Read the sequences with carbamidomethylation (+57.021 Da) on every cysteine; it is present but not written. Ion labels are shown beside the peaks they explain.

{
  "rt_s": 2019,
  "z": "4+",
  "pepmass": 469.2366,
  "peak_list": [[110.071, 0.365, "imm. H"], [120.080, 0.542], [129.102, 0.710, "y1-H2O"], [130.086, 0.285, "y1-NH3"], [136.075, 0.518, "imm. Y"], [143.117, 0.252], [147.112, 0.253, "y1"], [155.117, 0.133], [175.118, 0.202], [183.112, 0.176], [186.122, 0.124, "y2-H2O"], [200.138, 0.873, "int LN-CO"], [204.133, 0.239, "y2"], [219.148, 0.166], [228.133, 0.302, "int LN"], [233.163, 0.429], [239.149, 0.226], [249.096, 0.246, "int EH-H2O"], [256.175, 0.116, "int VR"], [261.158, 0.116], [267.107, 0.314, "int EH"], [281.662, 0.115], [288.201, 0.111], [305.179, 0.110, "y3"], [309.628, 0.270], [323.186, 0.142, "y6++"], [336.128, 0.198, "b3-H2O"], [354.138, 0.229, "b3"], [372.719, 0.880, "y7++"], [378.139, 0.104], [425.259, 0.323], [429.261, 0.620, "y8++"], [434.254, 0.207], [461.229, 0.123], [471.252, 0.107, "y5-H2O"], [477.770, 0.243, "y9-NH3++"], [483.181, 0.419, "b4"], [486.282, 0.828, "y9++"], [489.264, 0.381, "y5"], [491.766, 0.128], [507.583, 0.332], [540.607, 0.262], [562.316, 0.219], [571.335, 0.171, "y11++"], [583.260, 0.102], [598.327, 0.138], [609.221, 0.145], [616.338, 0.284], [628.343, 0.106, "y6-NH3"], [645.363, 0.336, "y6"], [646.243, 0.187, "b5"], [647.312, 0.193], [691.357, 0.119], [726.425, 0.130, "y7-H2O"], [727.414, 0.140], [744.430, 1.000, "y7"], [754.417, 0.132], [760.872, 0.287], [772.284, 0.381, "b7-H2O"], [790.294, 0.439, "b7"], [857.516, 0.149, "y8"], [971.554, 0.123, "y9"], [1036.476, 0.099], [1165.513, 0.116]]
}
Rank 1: SEHEYSGLNIVRPSTGK 99%
Elemental formula: C80H128N24O28
Theoretical neutral mass: 1872.9330 Da
Share of listed intensity explained: 65%
From protein: UBX domain-containing protein 2B (UBXN2B, Q14CS0)
Residues: 67-83
Protein's organism: Homo sapiens
Order not shown by the fragments: S1-H3, P13-S14

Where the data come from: The sample originates from Homo sapiens. These are HCD spectra.